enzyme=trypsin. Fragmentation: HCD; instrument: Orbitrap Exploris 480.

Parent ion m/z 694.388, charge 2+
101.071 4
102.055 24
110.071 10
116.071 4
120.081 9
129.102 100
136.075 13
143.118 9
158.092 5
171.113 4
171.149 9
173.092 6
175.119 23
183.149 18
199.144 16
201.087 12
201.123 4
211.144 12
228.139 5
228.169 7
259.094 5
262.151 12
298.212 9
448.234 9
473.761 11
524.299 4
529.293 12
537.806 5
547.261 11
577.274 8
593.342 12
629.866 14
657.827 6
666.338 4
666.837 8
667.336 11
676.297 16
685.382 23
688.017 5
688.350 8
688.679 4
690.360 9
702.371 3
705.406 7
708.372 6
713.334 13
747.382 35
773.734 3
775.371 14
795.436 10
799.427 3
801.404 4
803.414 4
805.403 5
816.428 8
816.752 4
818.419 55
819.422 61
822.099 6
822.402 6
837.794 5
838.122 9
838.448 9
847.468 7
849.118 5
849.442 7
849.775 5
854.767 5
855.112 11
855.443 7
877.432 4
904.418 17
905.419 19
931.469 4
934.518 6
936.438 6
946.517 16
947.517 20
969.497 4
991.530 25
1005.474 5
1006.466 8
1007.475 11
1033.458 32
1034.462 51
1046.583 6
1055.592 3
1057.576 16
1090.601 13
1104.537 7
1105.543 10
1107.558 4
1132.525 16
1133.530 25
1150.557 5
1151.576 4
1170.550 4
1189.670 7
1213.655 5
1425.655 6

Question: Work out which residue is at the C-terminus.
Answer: Residue: arginine (R).

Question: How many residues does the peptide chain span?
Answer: Its length is 12 residues.

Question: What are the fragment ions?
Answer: y1 +R 175.12 | y2 +S 262.15 | y5 +FLA 593.34 | y6 +D 708.37 | y9++ +PIR 537.81 | y11++ +AL 629.87 | b2 +EA 201.09 | b7 795.44 | b9 +FL 1055.59 | b11 +AS 1213.66 | y1-NH3 158.09 | y6-H2O 690.36 | y9-NH3 1057.58 | y9-NH3++ 529.29 | a1 102.06 | a2 173.09 | precursor-H2O++ 685.38 | immonium F 120.08

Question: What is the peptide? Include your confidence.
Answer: EALPIRDFLASR
Match probability: 99%
Other possibilities: none close
Probable co-eluting peptide: RFQDEVEEVKAGLECGIR, 3+, precursor 693.35. Ions: y4 448.23 | b4 547.26 | y5 577.27 | y7 747.38 | b6 775.37 | y8 818.42 | b7 904.42 | y9 946.52 | b8 1033.46 | b9 1132.53